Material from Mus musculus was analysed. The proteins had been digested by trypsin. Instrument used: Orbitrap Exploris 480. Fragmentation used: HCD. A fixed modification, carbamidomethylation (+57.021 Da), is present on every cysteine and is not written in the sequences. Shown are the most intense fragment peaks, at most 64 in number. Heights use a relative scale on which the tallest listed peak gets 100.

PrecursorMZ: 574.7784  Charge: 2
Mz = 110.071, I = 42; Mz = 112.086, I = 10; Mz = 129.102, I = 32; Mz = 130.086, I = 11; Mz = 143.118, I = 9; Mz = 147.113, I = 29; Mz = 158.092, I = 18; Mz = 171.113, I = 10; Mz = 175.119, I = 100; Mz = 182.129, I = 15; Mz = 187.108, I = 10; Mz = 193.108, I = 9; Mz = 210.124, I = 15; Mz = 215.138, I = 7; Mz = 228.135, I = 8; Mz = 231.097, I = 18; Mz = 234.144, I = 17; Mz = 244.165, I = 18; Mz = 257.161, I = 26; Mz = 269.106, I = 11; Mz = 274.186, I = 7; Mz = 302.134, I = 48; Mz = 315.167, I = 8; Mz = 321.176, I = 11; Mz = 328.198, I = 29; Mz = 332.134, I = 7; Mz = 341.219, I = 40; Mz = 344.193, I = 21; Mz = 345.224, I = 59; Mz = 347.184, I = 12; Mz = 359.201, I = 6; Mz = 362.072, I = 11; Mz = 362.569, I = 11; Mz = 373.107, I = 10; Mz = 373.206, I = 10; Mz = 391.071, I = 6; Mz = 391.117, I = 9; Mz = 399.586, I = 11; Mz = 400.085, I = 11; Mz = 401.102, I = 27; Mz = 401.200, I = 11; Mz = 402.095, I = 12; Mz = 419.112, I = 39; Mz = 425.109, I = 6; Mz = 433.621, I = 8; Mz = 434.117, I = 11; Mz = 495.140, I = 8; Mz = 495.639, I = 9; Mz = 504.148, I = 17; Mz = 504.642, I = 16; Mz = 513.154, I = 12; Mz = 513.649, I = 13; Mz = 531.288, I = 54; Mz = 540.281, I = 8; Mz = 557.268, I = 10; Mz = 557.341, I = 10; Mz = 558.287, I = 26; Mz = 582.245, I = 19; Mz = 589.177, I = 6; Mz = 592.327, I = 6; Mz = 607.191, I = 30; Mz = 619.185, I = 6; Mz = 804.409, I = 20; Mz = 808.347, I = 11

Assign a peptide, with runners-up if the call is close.
1. HMQANPEPPK (0.99)

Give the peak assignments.
110.07 is imm. H, 129.10 is y1-H2O, 130.09 is y1-NH3, 147.11 is y1, 244.17 is y2, 269.11 is b2, 341.22 is y3, 582.25 is b5, 808.35 is b7

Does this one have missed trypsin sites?
No site was missed.

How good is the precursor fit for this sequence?
Using the theoretical m/z of 574.7795, one obtains an error of -1.9 ppm.